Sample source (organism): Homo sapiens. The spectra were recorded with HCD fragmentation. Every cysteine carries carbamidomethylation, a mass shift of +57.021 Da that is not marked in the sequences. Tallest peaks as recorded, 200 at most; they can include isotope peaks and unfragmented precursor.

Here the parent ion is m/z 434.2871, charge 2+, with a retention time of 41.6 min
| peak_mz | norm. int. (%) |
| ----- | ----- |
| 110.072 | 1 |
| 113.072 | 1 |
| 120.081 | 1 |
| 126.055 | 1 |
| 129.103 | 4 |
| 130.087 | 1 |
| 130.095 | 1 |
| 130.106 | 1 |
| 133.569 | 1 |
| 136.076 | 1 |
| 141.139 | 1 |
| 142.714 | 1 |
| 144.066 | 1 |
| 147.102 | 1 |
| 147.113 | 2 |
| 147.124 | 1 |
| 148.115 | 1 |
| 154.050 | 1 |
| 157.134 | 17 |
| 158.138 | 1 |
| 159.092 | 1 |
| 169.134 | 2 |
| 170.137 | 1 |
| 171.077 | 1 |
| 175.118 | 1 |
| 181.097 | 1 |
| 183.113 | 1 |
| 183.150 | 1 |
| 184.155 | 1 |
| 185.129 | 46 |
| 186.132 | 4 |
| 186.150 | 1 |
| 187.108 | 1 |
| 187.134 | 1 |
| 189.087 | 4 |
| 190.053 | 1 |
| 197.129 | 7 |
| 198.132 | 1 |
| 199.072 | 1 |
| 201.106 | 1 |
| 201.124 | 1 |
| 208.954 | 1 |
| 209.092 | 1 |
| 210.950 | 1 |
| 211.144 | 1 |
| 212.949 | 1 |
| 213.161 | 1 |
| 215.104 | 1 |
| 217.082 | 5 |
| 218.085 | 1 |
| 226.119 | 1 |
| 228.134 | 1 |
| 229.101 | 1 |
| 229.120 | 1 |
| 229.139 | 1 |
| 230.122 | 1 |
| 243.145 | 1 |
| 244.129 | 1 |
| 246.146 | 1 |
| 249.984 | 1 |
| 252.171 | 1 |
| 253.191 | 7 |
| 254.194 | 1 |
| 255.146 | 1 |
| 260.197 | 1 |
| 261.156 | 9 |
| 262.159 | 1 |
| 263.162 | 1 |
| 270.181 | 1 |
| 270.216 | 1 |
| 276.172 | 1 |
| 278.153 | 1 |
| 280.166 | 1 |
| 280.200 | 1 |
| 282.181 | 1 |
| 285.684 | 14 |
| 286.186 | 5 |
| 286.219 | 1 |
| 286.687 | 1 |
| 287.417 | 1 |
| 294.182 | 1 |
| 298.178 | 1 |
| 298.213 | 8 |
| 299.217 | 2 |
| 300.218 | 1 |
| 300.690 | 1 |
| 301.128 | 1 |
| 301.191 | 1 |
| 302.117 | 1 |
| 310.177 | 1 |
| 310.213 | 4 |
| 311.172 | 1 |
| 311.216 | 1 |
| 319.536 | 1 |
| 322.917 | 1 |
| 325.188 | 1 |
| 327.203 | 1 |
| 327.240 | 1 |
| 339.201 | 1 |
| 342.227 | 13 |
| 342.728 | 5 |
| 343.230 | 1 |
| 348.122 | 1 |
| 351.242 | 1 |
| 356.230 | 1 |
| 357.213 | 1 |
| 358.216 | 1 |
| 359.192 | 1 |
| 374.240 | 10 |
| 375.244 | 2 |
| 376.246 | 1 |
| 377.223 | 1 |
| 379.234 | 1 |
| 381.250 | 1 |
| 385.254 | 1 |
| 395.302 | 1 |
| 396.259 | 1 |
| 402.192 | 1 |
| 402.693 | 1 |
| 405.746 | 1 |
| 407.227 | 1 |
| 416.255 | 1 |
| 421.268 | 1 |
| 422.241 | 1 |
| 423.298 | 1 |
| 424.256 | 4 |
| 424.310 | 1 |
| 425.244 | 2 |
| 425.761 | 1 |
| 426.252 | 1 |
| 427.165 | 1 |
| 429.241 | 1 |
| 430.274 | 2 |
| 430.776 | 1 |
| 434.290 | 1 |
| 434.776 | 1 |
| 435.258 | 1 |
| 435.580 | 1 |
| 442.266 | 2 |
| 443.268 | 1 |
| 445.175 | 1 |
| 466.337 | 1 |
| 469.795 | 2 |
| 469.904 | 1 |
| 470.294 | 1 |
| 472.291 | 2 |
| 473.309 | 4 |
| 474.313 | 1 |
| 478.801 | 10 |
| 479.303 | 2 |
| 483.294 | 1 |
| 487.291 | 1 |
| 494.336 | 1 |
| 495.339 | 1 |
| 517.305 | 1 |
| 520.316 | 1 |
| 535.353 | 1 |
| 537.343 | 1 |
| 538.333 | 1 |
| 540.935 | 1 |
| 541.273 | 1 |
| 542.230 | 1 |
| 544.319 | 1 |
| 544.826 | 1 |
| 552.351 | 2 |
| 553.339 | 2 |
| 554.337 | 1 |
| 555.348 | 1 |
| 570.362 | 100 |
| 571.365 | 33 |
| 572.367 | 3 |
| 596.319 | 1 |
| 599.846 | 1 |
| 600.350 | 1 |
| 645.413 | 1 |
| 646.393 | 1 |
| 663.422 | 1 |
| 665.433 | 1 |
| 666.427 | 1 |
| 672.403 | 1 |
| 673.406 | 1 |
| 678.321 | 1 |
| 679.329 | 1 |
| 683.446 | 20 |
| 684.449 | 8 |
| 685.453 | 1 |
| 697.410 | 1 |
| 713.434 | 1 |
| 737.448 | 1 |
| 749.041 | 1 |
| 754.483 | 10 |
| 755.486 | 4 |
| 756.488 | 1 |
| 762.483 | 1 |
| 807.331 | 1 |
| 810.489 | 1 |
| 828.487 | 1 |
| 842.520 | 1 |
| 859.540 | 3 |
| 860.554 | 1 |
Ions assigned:
y1: 147.113
y2: 261.156
y3: 374.240
y4: 473.309
y5: 570.362
y5(2+): 285.684
y6: 683.446
y6(2+): 342.227
y7: 754.483
b2: 185.129
b3: 298.213
b5: 494.336
y1-H2O: 129.103
y1-NH3: 130.087
y2-H2O: 243.145
y2-NH3: 244.129
y3-H2O: 356.230
y3-NH3: 357.213
y5-NH3: 553.339
b3-H2O: 280.200
a2: 157.134
a3: 270.216
a5: 466.337
prec(2+): 434.290
internal PV-CO: 169.134
internal IP-CO: 183.150
internal PV: 197.129
internal IP: 211.144
internal VI: 213.161
internal IN: 228.134
internal AIP: 282.181
internal IPV: 310.213
internal VIN: 327.203
internal AIPV: 381.250
internal IPVI: 423.298
internal PVIN: 424.256
y1-H2O 13C: 130.106
y1 13C: 148.115
a2 13C: 158.138
internal PV-CO 13C: 170.137
internal IP-CO 13C: 184.155
b2 13C: 186.132
b2 13C2: 187.134
internal PV 13C: 198.132
internal IN 13C: 229.139
y2 13C: 262.159
y2 13C2: 263.162
y5(2+) 13C: 286.186
y5(2+) 13C2: 286.687
b3 13C: 299.217
b3 13C2: 300.218
internal IPV 13C: 311.216
y6(2+) 13C: 342.728
y6(2+) 13C2: 343.230
y3-NH3 13C: 358.216
y3 13C: 375.244
y3 13C2: 376.246
y4 13C: 474.313
b5 13C: 495.339
y5 13C: 571.365
y5 13C2: 572.367
y6 13C: 684.449
y6 13C2: 685.453
y7 13C: 755.486
y7 13C2: 756.488
Candidates, best first:
- LAIPVINK 0.99
Theoretical neutral mass: 866.5589 Da; Precursor mass error: +0.8 ppm; Explained intensity: 82%; Cleavages seen: 7 of 7; Source protein: Rap1 GTPase-GDP dissociation stimulator 1 (RAP1GDS1, P52306); Location: 388-395; Observed mass: 866.560 Da; Residues the ladder does not order: none